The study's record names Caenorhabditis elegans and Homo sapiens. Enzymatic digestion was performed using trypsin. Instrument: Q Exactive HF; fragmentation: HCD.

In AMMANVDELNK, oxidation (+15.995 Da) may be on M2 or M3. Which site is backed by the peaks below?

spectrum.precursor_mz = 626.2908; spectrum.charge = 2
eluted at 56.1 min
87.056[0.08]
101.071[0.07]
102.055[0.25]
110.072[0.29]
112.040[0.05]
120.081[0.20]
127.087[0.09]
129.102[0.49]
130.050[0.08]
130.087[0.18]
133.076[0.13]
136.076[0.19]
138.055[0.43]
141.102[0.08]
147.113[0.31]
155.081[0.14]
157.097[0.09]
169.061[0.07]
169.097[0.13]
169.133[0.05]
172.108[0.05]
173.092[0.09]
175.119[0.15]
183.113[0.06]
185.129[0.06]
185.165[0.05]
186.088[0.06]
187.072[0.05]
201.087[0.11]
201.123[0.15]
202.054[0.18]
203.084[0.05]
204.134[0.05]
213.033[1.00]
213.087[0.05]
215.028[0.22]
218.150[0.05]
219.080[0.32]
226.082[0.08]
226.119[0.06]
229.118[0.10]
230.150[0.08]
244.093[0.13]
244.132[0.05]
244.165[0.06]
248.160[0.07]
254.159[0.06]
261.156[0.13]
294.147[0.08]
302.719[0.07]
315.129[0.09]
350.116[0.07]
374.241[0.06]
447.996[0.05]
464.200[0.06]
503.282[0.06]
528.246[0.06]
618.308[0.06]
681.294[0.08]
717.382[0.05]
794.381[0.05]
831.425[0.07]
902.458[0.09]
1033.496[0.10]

The modified residue is M2: AM[+15.9949]MANVDELNK. Agreement with b2 at 219.080 and y9 at 1033.496 is found for M2 but not for M3.

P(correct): 99%
Explained peaks:
mz,ion
147.113,y1
261.156,y2
374.241,y3
503.282,y4
618.308,y5
717.382,y6
831.425,y7
902.458,y8
1033.496,y9
219.080,b2
350.116,b3
129.102,y1-18
130.087,y1-17
244.132,y2-17
155.081,b2-64
87.056,immonium N
102.055,immonium E